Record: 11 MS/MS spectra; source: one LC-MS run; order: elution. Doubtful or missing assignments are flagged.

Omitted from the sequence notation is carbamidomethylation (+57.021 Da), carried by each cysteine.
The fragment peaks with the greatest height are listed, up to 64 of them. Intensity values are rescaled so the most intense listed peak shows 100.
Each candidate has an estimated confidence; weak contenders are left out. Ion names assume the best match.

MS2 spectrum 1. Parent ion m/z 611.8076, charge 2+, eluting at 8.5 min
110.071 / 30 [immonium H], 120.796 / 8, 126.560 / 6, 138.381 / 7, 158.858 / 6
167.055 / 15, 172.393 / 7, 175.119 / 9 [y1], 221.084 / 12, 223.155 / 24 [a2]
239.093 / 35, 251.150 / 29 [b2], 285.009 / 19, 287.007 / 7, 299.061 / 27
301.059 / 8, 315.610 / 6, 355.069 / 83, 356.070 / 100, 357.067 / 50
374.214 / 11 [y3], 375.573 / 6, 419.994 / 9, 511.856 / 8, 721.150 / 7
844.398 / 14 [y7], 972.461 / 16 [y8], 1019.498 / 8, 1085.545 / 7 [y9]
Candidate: HLQAHFDQAR 0.99
Elemental formula: C53H79N19O15; Calculated monoisotopic mass: 1221.6003 Da; Mass error: +0.3 ppm; Intensity explained: 24%; Precursor neutral mass: 1221.601 Da

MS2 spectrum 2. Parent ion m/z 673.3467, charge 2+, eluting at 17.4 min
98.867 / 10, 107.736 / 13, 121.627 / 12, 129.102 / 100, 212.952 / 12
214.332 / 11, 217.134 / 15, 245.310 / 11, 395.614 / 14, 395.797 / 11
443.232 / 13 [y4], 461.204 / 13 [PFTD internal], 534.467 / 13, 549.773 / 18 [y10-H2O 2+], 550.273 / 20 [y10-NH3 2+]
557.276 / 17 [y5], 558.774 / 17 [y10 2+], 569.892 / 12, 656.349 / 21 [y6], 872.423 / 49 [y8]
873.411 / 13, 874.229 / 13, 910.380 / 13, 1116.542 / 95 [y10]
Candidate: TKPFTDVNPNGR 0.90
Elemental formula: C58H92N18O19; Calculated monoisotopic mass: 1344.6786 Da; Mass error: +0.2 ppm; Intensity explained: 49%; Precursor neutral mass: 1344.679 Da

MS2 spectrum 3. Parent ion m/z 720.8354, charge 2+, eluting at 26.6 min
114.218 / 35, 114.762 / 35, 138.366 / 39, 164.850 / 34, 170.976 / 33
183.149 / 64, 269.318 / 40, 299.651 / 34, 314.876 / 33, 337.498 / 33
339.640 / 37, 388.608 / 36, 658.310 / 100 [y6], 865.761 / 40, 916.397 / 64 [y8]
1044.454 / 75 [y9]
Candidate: DAPLQEEPEAGER 0.90
Elemental formula: C59H93N17O25; Calculated monoisotopic mass: 1439.6529 Da; Mass error: +2.4 ppm; Intensity explained: 33%; Precursor neutral mass: 1439.656 Da

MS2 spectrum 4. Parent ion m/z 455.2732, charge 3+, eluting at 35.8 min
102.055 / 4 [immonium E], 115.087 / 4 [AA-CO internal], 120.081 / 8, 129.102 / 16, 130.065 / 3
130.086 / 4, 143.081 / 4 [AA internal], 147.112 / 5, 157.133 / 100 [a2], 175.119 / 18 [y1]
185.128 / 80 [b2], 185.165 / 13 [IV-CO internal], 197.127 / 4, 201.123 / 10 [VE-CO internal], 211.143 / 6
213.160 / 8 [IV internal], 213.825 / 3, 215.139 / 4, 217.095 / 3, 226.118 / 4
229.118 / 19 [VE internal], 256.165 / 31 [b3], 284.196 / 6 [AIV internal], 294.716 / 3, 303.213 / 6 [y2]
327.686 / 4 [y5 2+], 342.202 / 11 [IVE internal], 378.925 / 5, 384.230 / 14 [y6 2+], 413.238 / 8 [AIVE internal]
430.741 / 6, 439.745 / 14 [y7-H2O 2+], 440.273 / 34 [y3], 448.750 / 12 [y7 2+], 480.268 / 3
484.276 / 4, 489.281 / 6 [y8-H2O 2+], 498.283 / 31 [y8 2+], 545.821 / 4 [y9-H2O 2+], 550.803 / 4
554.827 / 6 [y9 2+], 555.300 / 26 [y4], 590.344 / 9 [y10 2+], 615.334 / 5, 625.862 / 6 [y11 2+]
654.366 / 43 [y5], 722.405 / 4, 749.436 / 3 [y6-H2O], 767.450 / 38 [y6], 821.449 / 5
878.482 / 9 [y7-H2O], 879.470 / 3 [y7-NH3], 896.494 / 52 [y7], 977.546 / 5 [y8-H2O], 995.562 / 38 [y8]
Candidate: LAAIVEIVDHKR 0.99
Elemental formula: C61H106N18O17; Calculated monoisotopic mass: 1362.7983 Da; Mass error: -0.4 ppm; Intensity explained: 87%; Precursor neutral mass: 1362.798 Da

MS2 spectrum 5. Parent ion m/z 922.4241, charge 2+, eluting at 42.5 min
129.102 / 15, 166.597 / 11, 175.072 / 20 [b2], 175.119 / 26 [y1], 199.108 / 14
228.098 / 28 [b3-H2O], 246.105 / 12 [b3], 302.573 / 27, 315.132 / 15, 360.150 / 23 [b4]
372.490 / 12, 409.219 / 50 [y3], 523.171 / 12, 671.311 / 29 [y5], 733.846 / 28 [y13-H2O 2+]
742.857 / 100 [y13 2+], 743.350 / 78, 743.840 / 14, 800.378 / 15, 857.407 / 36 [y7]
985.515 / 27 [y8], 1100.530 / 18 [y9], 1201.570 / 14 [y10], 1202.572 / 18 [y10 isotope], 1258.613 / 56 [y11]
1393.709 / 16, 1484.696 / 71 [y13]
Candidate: SSANPEGTDKSVFDSFR 0.99
Elemental formula: C78H118N22O30; Calculated monoisotopic mass: 1842.8384 Da; Mass error: -2.6 ppm; Intensity explained: 71%; Precursor neutral mass: 1842.834 Da

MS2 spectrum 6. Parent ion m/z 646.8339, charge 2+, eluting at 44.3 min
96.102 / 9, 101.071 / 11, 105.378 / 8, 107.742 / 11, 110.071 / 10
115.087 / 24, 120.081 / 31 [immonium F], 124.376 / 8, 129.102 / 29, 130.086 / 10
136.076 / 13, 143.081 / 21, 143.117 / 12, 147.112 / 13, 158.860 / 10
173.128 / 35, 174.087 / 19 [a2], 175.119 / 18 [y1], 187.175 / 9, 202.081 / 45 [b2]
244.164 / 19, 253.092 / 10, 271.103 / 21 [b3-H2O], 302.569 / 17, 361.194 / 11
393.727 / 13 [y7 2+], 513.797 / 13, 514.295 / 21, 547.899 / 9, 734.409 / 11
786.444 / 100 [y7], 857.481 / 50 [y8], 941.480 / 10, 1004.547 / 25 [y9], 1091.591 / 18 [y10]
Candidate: NSSFAPSNIISR 0.90
Elemental formula: C55H89N17O19; Calculated monoisotopic mass: 1291.6521 Da; Mass error: +0.9 ppm; Intensity explained: 49%; Precursor neutral mass: 1291.653 Da

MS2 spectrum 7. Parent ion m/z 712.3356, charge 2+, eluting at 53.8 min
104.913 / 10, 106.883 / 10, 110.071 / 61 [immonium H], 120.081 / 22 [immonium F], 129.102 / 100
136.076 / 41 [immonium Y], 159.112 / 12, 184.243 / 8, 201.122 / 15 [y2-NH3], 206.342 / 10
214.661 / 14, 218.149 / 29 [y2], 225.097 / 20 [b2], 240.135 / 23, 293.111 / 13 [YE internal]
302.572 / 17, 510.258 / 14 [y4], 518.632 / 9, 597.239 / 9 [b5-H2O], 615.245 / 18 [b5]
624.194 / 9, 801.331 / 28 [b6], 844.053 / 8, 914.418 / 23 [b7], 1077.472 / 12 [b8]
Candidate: HSQFDWIYEKA 0.99
Elemental formula: C67H90N16O19; Calculated monoisotopic mass: 1422.6568 Da; Mass error: -0.1 ppm; Intensity explained: 57%; Precursor neutral mass: 1422.657 Da

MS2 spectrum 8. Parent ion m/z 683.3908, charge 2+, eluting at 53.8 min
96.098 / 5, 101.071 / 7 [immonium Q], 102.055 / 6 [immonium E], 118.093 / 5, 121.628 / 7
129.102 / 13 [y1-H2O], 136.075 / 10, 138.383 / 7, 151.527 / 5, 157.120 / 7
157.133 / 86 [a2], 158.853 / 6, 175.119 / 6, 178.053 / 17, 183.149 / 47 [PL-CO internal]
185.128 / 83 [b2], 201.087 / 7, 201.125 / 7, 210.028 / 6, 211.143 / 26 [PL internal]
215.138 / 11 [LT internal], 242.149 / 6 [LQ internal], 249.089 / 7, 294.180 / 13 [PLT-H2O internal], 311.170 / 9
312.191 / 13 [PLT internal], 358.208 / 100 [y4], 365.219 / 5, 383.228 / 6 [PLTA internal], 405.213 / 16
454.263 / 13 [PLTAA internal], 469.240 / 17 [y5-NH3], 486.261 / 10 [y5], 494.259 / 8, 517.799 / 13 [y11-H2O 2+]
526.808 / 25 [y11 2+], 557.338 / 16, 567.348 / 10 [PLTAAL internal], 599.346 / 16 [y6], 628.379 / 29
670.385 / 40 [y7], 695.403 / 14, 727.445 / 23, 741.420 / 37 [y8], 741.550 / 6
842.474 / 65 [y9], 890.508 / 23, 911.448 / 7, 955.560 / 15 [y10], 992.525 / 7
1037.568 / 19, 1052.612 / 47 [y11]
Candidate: AIEPLTAALQPGGK 0.99
Elemental formula: C61H104N16O19; Calculated monoisotopic mass: 1364.7664 Da; Mass error: +0.5 ppm; Intensity explained: 72%; Precursor neutral mass: 1364.767 Da
Probably mixed in: VTQFYVAPTALR [z=2] - y1 175.119, b2 201.125, y5 557.338, y6 628.379, y7 727.445, y8 890.508

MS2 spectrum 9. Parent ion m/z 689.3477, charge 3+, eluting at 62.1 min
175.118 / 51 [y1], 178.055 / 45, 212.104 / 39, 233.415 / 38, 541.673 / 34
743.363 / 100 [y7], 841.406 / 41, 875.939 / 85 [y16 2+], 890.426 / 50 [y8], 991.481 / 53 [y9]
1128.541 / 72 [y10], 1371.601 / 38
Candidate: DSIPANNLLHTFPEGDVAR 0.90
Elemental formula: C90H140N26O30; Calculated monoisotopic mass: 2065.0229 Da; Mass error: -0.8 ppm; Intensity explained: 64%; Precursor neutral mass: 2065.021 Da

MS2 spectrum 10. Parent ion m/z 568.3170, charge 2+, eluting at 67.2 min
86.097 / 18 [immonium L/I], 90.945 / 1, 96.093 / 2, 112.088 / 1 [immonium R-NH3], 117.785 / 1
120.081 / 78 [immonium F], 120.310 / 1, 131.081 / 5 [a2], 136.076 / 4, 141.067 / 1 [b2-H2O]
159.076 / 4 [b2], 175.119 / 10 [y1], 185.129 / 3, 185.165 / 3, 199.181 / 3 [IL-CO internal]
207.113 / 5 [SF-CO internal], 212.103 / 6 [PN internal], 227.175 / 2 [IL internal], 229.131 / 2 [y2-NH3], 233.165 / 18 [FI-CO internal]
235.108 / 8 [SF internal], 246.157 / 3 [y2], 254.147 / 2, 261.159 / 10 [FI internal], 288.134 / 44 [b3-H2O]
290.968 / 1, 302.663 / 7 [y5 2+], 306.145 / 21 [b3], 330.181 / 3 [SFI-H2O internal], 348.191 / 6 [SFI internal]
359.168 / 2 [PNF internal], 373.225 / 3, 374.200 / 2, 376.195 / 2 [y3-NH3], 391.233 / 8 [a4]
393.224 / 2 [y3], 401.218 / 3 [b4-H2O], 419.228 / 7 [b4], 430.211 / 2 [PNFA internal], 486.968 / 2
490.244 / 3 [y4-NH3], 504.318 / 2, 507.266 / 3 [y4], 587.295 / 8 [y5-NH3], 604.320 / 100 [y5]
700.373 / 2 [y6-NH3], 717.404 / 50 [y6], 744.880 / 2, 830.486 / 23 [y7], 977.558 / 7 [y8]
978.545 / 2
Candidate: ASFILPNFAR 0.99
Elemental formula: C54H82N14O13; Calculated monoisotopic mass: 1134.6186 Da; Mass error: +0.8 ppm; Intensity explained: 94%; Precursor neutral mass: 1134.619 Da

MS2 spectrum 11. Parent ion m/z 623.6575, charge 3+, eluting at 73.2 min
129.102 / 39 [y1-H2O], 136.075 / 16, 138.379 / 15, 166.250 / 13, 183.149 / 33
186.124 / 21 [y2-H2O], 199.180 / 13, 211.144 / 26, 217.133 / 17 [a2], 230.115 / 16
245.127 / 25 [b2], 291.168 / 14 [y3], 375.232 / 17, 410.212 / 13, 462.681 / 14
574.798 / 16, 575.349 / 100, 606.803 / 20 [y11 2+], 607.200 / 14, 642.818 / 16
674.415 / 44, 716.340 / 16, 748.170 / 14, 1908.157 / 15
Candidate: FPLLDAPNALEHM(+15.99)LSGK 0.60
Precursor neutral mass: 1867.951 Da

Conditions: Source organism: Aspergillus brasiliensis CBS 101740. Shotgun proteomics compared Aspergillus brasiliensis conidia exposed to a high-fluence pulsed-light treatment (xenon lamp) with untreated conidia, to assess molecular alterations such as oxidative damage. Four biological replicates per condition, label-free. Recorded for this sample: strain: CBS 101740; material: conidia; treatment: pulsed light; dose: 1.24 J/cm2. Digested with trypsin. Tandem mass spectra were obtained on Q Exactive HF.